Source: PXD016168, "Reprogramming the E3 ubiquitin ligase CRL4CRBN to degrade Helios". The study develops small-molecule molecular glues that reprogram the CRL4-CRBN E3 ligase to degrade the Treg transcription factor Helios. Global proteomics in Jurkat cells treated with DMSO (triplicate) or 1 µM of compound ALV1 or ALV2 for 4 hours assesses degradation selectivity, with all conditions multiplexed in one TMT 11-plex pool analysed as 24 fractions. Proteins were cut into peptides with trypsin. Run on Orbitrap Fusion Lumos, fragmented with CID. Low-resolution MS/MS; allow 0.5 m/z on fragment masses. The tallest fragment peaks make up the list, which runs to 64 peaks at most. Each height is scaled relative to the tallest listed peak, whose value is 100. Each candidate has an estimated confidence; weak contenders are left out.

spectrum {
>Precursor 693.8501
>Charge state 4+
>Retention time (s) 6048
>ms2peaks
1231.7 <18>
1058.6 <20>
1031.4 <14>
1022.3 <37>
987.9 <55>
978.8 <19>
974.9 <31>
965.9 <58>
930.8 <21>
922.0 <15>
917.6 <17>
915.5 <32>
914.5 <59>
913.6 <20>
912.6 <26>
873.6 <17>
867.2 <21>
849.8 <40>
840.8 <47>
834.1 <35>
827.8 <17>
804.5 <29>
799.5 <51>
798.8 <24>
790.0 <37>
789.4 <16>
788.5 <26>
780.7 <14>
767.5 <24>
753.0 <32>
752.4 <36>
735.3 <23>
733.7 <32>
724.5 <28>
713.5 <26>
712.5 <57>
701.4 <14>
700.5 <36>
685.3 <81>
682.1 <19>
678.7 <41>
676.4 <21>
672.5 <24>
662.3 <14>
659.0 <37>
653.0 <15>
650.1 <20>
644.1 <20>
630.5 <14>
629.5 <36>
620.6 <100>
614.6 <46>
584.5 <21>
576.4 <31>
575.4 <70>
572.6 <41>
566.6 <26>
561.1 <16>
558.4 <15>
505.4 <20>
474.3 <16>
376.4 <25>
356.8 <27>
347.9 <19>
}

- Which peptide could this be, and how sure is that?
  (tmt)-VWNAVDSGHC(cam)LQTYSLHTEAVR (secure)

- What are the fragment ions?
  474.3: y(4) | 575.4: y(5) | 712.5: y(6) | 356.8: y(6)(2+) | 912.6: y(8) | 653.0: y(11)(2+) | 572.6: y(14)(3+) | 620.6: y(16)(3+) | 987.9: y(17)(2+) | 659.0: y(17)(3+) | 629.5: b(3) | 700.5: b(4) | 799.5: b(5) | 914.5: b(6) | 1058.6: b(8) | 735.3: b(11)(2+) | 798.8: b(12)(2+) | 849.8: b(13)(2+) | 974.9: b(15)(2+) | 733.7: b(17)(3+) | 767.5: b(18)(3+) | 834.1: b(20)(3+) | 867.2: b(21)(3+) | 558.4: y(5)-NH3 | 576.4: y(5)+i | 630.5: b(3)+i | 701.4: b(4)+i | 713.5: y(6)+i | 915.5: b(6)+i

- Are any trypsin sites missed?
  None.